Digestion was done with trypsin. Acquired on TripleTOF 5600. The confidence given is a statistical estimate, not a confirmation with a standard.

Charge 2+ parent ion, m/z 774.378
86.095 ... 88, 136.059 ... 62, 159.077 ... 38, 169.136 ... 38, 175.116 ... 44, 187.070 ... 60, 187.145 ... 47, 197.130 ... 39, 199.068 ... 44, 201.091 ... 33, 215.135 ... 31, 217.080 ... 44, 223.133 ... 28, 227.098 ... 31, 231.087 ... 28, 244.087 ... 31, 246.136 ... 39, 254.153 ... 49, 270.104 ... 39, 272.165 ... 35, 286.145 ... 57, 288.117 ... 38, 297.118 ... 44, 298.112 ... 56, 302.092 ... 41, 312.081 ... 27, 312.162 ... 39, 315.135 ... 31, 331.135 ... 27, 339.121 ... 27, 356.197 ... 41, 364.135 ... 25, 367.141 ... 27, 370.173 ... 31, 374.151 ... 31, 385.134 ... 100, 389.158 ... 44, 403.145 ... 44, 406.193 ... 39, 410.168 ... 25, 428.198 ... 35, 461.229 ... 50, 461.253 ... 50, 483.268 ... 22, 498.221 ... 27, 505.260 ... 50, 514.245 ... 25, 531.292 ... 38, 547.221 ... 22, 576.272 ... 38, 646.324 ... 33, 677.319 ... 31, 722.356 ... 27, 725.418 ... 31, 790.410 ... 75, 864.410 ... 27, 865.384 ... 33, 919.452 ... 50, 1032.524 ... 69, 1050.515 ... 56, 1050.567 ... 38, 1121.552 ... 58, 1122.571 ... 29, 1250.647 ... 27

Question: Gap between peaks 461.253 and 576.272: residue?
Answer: The residue matching the gap of 115.019 is aspartate (D), residue mass 115.027.

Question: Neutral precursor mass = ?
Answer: The value is 1546.741 Da, the product of (m/z − 1.00728) and 2.

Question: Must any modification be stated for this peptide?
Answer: Negative.

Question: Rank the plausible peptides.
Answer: DADTLLELTDASQR
Confidence: high, 99%
Not ruled out: none

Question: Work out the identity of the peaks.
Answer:
86.095: imm. L/I
159.077: a2
175.116: y1
187.070: b2
288.117: internal ADT
302.092: b3
385.134: b4-H2O
403.145: b4
461.253: y4
498.221: b5-H2O
576.272: y5
677.319: y6
790.410: y7
919.452: y8
1032.524: y9